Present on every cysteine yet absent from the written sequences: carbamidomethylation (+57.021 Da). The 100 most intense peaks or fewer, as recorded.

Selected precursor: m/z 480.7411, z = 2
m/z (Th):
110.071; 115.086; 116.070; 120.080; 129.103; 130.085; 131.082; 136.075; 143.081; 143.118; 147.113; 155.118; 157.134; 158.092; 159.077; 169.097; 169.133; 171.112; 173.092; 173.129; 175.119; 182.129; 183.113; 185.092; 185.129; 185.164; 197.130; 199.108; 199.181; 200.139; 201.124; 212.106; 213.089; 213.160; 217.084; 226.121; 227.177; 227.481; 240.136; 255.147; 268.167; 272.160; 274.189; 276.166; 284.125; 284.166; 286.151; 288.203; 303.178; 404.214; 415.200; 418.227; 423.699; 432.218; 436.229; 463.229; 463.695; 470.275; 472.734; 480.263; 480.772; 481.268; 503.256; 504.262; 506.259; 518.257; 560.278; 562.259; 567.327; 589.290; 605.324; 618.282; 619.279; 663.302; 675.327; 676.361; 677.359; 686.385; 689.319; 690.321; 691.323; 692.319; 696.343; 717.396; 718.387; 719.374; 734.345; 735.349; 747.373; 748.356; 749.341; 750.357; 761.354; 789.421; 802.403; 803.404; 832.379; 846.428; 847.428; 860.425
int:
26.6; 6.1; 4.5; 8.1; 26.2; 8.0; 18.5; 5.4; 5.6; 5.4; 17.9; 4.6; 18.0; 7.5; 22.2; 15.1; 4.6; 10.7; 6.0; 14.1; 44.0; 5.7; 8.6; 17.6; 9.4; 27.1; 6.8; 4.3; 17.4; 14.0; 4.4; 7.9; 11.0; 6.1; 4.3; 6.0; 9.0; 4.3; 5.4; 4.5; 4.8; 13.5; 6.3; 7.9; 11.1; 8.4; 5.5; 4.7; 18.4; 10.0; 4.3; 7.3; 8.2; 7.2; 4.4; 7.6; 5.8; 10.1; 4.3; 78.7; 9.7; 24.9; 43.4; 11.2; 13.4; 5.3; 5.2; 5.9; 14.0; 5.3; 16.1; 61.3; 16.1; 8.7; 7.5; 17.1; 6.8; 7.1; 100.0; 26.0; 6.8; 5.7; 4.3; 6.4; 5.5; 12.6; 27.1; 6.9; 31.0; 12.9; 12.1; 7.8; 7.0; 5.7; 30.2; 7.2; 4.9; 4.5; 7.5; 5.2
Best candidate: SAIADAEQR
How sure: very strong, 99%
Mods: none
Elemental formula: C38H65N13O16
Error: +0.4 ppm
Explained intensity: 33%
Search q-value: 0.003
Precursor neutral mass: 959.468 Da
Cleavage: one end was not made by the enzyme
Stretches of unproven order: S1-A2
Annotated peaks:
* 175.12 = y1
* 303.18 = y2
* 432.22 = y3
* 503.26 = y4
* 618.28 = y5
* 689.32 = y6
* 802.40 = y7
* 159.08 = b2
* 272.16 = b3
* 158.09 = y1-NH3
* 286.15 = y2-NH3
* 131.08 = a2
* 504.26 = y4 iso1
* 690.32 = y6 iso1
* 691.32 = y6 iso2
* 803.40 = y7 iso1

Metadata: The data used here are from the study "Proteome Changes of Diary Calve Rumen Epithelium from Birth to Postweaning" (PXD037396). Source organism: Bos taurus. Conditions of this sample: strain: Holstein; material: rumen epithelium. Protein digestion was performed with trypsin. Instrument: Q Exactive HF, HCD.